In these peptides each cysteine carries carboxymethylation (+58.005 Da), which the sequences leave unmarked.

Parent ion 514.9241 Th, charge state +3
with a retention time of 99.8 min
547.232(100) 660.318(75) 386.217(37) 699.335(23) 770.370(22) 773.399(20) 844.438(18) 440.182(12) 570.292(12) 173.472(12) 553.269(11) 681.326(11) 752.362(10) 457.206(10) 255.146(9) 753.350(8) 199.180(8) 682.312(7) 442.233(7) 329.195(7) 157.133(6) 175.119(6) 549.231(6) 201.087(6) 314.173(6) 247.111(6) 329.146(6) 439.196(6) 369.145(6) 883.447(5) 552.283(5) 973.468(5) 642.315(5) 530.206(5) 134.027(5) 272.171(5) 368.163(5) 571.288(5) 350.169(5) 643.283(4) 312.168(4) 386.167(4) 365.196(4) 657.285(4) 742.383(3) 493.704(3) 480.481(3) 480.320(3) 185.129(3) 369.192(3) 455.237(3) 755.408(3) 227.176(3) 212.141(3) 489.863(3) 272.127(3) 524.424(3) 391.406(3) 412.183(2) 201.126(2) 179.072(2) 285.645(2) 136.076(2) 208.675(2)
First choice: QGAEALEALLCGGPR
Est. probability: 0.99
Alternative assignments: none
Bond coverage: 11 of 14 | Measured neutral mass: 1541.750 Da
Fragment assignments:
- 157.133: internal AL-CO
- 175.119: y1
- 185.129: internal AL
- 199.180: internal LL-CO
- 201.087: internal AE
- 227.176: internal LL
- 255.146: y2-NH3
- 272.127: internal AEA
- 272.171: y2
- 312.168: y3-NH3
- 314.173: internal EAL
- 329.146: internal GAEA
- 329.195: y3
- 368.163: b4-H2O
- 369.145: b4-NH3
- 369.192: y4-NH3
- 386.167: b4
- 386.217: y4
- 439.196: b5-H2O
- 440.182: b5-NH3
- 457.206: b5
- 530.206: y5-NH3
- 547.232: y5
- 552.283: b6-H2O
- 553.269: b6-NH3
- 570.292: b6
- 643.283: y6-NH3
- 660.318: y6
- 681.326: b7-H2O
- 682.312: b7-NH3
- 699.335: b7
- 752.362: b8-H2O
- 753.350: b8-NH3
- 770.370: b8
- 773.399: y7
- 844.438: y8
- 883.447: b9
- 973.468: y9

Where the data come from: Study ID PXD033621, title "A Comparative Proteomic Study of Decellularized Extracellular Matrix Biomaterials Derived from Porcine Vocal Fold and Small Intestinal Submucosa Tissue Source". Source organism: Sus scrofa. Conditions of this sample: material: vocal fold; treatment: decellularized. Digestion enzyme: trypsin. MS used: Orbitrap Fusion.